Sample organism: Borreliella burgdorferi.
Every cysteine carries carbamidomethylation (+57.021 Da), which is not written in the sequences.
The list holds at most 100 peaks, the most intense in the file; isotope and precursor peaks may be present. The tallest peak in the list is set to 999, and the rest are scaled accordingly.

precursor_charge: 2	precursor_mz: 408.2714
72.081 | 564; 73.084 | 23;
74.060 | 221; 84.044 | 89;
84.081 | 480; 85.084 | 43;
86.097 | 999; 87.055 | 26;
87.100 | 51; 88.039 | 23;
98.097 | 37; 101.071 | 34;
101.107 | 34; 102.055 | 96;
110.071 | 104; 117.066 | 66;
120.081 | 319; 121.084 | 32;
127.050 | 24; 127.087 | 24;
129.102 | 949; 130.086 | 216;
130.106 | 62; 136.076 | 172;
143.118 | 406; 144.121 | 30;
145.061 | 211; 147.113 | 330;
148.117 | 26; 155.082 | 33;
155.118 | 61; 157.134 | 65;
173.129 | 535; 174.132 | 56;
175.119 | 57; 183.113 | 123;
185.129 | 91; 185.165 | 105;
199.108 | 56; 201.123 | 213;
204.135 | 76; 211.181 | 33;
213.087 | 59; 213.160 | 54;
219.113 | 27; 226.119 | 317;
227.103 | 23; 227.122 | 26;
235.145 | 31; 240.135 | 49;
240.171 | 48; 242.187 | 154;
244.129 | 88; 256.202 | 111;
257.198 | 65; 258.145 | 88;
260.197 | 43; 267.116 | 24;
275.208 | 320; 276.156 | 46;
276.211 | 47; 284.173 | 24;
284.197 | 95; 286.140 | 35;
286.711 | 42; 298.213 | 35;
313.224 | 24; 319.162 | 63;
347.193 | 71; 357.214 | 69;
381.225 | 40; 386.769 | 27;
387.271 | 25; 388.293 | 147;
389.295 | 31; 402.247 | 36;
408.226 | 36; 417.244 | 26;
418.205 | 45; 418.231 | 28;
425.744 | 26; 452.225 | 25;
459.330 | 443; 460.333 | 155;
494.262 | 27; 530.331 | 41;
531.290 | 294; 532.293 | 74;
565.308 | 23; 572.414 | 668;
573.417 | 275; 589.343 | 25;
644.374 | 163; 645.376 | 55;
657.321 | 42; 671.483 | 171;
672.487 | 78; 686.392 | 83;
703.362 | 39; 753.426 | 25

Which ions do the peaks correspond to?
86.10 immonium L/I, 129.10 y1-H2O, 572.41 y5, 84.08 immonium K-NH3, 459.33 y4, 147.11 y1, 275.21 y2, 226.12 b2-H2O, 573.42 y5 isotope, 130.09 y1-NH3, 460.33 y4 isotope, 388.29 y3, 244.13 b2, 357.21 b3, 257.20 y2-H2O, 130.11 y1-H2O isotope, 87.10 immonium L/I isotope, 276.21 y2 isotope, 85.08 immonium K-NH3 isotope, 286.71 y5++, 298.21 int(IAI), 101.11 immonium K, 389.30 y3 isotope, 227.12 b2-H2O isotope, 148.12 y1 isotope, 313.22 int(KIA), 227.10 b2-NH3, 88.04 a1

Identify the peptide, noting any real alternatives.
1. N(deam)KIAIKK, probability 99%

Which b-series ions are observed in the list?
b2 and b3.